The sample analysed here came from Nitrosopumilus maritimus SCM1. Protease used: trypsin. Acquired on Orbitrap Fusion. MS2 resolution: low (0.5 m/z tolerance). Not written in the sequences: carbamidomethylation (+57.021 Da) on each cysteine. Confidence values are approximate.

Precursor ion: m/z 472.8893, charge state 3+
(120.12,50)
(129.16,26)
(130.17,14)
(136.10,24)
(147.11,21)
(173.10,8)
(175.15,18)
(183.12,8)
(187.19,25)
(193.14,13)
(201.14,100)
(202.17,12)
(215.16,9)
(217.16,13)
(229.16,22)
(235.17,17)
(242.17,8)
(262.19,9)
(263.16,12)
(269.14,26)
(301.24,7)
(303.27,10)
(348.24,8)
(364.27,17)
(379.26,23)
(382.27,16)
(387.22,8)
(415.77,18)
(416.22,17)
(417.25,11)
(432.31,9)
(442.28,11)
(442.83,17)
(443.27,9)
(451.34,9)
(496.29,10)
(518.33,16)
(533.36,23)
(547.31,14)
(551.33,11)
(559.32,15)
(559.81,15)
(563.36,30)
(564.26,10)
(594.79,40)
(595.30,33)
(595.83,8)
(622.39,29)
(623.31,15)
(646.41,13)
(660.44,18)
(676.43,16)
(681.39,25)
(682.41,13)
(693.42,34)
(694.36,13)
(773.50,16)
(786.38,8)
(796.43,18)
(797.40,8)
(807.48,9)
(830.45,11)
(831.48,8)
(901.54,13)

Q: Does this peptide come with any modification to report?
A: None to report.

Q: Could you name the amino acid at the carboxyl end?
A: The residue is arginine (R).

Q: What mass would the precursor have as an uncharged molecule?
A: Evaluating 3 × (m/z − 1.00728) gives 1415.646 Da.

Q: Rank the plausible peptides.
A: DLAGTEHAAGDFGR
ID confidence: almost certain, 99%
Other contenders: nothing close

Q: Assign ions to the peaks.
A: imm(F) at 120.12; y1 at 175.15; a2 at 201.14; y2-NH3 at 215.16; b2 at 229.16; y10-H2O^3 at 348.24; y3 at 379.26; y8^2 at 415.77; y5 at 551.33; y11^2 or a6 at 559.32; y12^2 at 594.79; y6 at 622.39; y6+i at 623.31; y7 at 693.42; y7+i at 694.36; y8 at 830.45

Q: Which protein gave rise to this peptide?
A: Inositol-phosphate phosphatase (Nmar_0268, A9A336), residues 20 to 33.

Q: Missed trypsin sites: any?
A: No.